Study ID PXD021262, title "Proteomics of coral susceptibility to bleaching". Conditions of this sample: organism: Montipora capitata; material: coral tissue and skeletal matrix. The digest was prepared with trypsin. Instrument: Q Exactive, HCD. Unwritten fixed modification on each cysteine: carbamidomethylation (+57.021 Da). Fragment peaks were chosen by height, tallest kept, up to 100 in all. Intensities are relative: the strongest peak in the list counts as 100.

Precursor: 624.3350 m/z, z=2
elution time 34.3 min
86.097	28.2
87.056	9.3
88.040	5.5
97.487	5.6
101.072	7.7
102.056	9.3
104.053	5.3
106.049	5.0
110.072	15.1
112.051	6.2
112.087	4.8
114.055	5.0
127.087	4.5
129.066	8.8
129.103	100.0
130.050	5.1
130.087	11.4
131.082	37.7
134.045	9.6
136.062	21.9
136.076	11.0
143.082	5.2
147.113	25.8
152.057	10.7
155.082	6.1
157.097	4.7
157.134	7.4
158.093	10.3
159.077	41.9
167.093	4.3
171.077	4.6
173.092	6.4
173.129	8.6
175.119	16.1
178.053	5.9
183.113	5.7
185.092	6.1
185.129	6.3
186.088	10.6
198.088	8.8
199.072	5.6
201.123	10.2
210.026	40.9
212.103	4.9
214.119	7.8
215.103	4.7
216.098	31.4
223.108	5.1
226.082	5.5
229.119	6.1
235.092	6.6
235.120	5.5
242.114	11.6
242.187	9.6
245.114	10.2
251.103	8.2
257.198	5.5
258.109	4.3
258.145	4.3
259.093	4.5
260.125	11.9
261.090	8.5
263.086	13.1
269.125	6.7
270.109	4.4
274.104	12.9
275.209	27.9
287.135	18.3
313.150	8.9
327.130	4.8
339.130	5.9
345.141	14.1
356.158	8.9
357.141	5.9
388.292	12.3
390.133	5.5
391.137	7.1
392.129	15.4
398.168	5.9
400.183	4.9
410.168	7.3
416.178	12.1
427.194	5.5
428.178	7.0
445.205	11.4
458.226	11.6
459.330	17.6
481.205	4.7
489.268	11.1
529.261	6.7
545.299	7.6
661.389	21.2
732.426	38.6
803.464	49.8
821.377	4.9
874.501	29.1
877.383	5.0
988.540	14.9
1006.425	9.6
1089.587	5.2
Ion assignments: 147.113 y1 +K; 275.209 y2 +K; 388.292 y3 +L; 459.330 y4 +A; 661.389 y6 +SD; 732.426 y7 +A; 803.464 y8 +A; 874.501 y9 +A; 988.540 y10 +N; 1089.587 y11 +T; 545.299 y11^2+; 159.077 b2 +SA; 260.125 b3 +T; 445.205 b5 +NA; 129.103 y1-H2O; 130.087 y1-NH3; 257.198 y2-H2O; 242.114 b3-H2O; 356.158 b4-H2O; 357.141 b4-NH3; 427.194 b5-H2O; 428.178 b5-NH3; 131.082 a2; 214.119 int. AAA; 269.125 int. ATN-H2O; 274.104 int. ASD; 287.135 int. ATN; 345.141 int. AASD; 86.097 imm. L/I; 87.056 imm. N; 88.040 imm. D
Possible sequences:
1. SATNAAASDALKK [very high, 99%]
Mods: none | Molecular formula: C51H90N16O20 | Monoisotopic mass: 1246.6517 Da | Error: +3.0 ppm | Explained intensity: 51% | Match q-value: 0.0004